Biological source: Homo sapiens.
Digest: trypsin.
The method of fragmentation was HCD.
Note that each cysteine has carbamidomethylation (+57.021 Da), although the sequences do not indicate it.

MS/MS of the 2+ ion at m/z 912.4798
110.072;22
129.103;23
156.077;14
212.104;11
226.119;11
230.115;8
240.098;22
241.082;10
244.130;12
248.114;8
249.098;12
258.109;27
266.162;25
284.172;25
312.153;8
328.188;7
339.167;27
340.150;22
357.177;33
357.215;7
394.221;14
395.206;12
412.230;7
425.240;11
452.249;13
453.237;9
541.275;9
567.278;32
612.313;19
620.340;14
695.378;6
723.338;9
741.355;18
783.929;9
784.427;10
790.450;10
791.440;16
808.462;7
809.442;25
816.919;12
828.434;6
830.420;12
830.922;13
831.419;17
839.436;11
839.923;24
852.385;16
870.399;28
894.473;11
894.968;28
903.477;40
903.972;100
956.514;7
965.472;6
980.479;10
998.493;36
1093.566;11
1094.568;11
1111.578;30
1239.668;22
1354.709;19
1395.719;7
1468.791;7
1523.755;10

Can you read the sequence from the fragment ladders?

The neutral mass calculated from the precursor m/z 912.4798 and charge 2+ is 1822.945 Da.

The y ions, taken from the C-terminus, build up from water plus a proton (19.018):
y2 284.172: +265.154 = a mass that would fit H + K
y3 412.230: +128.058 = Q
y4 541.275: +129.045 = E
y5 612.313: +71.038 = A
y6 741.355: +129.042 = E
y7 870.399: +129.044 = E
y8 998.493: +128.094 = K
y9 1111.578: +113.085 = L/I
y10 1239.668: +128.090 = K
y11 1354.709: +115.041 = D
MH+ minus the last y ion: 469.24 = an unread stretch

Start at 1.007 (a proton) and follow the b series from the N-terminus:
b2 258.109: +257.102 = a mass that would fit A + W, or C(+57.02) + P, or E + Q
b3 357.177: +99.068 = V

From b 357.177, y 1354.709 and the neutral mass: 113.07 = L/I

Partial sequence: {257.102}VLDKLKEEAEQ{265.154}. Leu and Ile weigh the same, so both are written L.

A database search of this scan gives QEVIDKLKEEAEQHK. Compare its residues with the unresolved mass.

QE accounts for the 257.102 gap (calc. 257.101).
HK accounts for the 265.154 gap (calc. 265.154).
Whole peptide: calculated 1822.942 Da, measured 1822.945.

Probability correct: 0.99
Marked peaks: 284.172 y(2), 412.230 y(3), 541.275 y(4), 612.313 y(5), 741.355 y(6), 870.399 y(7), 998.493 y(8), 1111.578 y(9), 1239.668 y(10), 620.340 y(10)++, 1354.709 y(11), 783.929 y(13)++, 258.109 b(2), 357.177 b(3), 839.436 b(14)++, 129.103 y(1)-H2O, 266.162 y(2)-H2O, 394.221 y(3)-H2O, 395.206 y(3)-NH3, 723.338 y(6)-H2O, 852.385 y(7)-H2O, 980.479 y(8)-H2O, 1093.566 y(9)-H2O, 240.098 b(2)-H2O, 241.082 b(2)-NH3, 339.167 b(3)-H2O, 340.150 b(3)-NH3, 452.249 b(4)-H2O, 453.237 b(4)-NH3, 567.278 b(5)-H2O, 695.378 b(6)-H2O, 808.462 b(7)-H2O, 809.442 b(7)-NH3, 1523.755 b(13)-NH3, 830.420 b(14)-H2O++, 830.922 b(14)-NH3++, 230.115 a(2), 903.477 prec-H2O++, 903.972 prec-NH3++, 244.130 int. DK, 328.188 int. VID, 357.215 int. IDK, 110.072 immonium H, 784.427 y(13)++ M+1, 831.419 b(14)-NH3++ M+1, 1094.568 y(9)-H2O M+1